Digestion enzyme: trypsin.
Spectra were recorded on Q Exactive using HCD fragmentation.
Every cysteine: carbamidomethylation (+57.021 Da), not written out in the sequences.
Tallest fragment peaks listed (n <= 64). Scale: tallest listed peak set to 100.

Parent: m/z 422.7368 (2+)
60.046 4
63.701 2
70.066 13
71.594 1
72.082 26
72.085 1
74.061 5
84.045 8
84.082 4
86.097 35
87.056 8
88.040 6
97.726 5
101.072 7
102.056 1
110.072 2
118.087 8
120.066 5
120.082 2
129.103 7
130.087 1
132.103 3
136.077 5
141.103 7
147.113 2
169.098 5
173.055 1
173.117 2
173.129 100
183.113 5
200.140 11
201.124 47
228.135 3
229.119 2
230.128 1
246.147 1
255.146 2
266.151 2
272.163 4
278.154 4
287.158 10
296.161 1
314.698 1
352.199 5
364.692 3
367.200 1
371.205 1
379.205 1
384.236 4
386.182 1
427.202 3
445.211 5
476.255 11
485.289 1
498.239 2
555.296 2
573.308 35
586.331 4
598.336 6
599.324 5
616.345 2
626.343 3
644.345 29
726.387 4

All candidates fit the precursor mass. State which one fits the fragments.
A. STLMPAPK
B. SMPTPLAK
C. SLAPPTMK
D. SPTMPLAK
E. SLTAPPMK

Option C: SLAPPTMK. Match counts for b and y ions: 1 for A, 1 for B, 9 for C, 1 for D and 4 for E.

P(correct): 0.99
Labelled peaks:
60.046	a1
70.066	imm. P
74.061	imm. T
84.082	imm. K-NH3
86.097	imm. L/I
129.103	y1-H2O
130.087	y1-NH3
141.103	internal AP-CO
147.113	y1
169.098	internal AP
173.129	a2
183.113	b2-H2O
201.124	b2
266.151	internal APP
272.163	b3
278.154	y2
287.158	y5^2+
296.161	internal PPT
367.200	internal APPT
379.205	y3
427.202	internal PPTM
476.255	y4
555.296	y5-H2O
573.308	y5
644.345	y6